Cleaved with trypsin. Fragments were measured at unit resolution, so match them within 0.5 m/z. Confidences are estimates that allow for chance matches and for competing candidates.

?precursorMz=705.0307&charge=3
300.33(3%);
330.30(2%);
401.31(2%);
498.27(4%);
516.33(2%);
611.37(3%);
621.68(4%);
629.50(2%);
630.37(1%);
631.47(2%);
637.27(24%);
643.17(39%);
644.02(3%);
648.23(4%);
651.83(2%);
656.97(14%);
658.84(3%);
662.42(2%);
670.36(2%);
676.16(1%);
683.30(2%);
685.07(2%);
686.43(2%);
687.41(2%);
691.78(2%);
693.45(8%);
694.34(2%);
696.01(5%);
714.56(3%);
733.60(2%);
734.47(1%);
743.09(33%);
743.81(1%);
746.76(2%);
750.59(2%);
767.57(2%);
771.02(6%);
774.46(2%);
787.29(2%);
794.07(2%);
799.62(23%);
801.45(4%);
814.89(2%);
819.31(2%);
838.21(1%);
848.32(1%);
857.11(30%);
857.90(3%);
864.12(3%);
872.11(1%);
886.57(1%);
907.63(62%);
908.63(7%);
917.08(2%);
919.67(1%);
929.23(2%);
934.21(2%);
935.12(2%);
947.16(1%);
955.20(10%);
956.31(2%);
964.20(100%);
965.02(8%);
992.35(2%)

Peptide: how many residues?
A total of 20 residues.

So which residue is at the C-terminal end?
Lysine [K].

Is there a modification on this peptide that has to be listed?
Nope.

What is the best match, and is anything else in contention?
{"SVLTDLGDAPHFDDLLGTVK": "99%"}

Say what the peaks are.
964.20 → y18^2
907.63 → y17^2
643.17 → y18^3
743.09 → y14^2
857.11 → y16^2
637.27 → y18-H2O^3
799.62 → y15^2
656.97 → y12^2
955.20 → y18-H2O^2
498.27 → b5-H2O
801.45 → b8
714.56 → y13^2
300.33 → b3
611.37 → b6-H2O
629.50 → b6
516.33 → b5
330.30 → y3-NH3

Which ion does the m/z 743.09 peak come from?
m/z 743.09 is due to y14^2, that is, the last 14 residues (GDAPHFDDLLGTVK), charge 2+.

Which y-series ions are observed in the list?
y12, y13, y14, y15, y16, y17 and y18.

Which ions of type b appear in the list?
b3, b5, b6 and b8.